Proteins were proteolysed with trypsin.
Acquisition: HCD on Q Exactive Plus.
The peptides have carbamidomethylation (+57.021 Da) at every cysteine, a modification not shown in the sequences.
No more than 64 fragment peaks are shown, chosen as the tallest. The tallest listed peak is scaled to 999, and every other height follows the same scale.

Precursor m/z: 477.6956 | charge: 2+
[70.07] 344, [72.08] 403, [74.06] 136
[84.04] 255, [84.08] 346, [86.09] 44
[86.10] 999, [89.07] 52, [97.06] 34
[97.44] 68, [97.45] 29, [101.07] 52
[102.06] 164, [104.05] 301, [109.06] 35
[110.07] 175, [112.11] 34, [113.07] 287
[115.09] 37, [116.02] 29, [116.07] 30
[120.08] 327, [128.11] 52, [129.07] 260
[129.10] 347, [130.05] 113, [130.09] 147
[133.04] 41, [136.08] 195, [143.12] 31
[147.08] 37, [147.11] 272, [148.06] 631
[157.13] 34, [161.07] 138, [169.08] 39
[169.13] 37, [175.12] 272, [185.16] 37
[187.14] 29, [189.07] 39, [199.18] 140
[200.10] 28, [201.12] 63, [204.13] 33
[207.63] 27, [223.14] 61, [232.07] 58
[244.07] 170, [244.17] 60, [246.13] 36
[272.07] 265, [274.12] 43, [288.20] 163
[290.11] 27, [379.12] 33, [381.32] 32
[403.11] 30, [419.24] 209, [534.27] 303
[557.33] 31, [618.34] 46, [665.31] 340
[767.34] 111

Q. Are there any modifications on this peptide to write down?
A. Negative.

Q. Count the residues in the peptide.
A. The peptide has 7 residues.

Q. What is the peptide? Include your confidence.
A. ECMDMLR
Certainty: confident
Next best: -

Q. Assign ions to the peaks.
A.
86.10 imm(L/I)
665.31 y5
534.27 y4
104.05 imm(M)
175.12 y1
272.07 b2-H2O
84.04 imm(E-H2O)
419.24 y3
102.06 a1
288.20 y2
133.04 imm(C(cam))
403.11 b3-H2O

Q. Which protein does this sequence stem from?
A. Glutaminase kidney isoform, mitochondrial (Gls, D3Z7P3), residues 182 to 188.

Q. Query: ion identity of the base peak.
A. The peak at m/z 86.10 is assigned to imm(L/I), which represents the immonium ion of leucine or isoleucine.